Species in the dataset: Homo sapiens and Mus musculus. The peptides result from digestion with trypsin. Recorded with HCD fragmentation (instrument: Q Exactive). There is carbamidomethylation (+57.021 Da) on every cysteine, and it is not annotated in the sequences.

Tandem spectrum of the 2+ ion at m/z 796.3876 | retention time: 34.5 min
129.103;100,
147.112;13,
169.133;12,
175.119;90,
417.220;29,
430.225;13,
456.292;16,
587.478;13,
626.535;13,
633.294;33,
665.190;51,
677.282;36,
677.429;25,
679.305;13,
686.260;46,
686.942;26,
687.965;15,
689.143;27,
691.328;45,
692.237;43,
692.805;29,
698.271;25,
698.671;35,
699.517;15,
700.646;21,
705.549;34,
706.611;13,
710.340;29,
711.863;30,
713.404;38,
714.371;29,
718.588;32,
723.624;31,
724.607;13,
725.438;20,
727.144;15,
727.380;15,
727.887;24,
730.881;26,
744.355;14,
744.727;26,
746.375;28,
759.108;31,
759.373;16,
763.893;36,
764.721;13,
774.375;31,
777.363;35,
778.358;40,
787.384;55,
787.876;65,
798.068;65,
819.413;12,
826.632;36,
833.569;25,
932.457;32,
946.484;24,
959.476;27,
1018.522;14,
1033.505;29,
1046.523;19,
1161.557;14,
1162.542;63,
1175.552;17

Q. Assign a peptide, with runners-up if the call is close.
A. AAMRETWLSENQR - 99%

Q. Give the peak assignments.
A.
ion	m/z
y1	175.12
y3	417.22
y5	633.29
y6	746.38
y7	932.46
y8	1033.51
y9	1162.54
b4	430.23
b8	959.48
b10	1175.55
precursor-H2O 2+	787.38
precursor-NH3 2+	787.88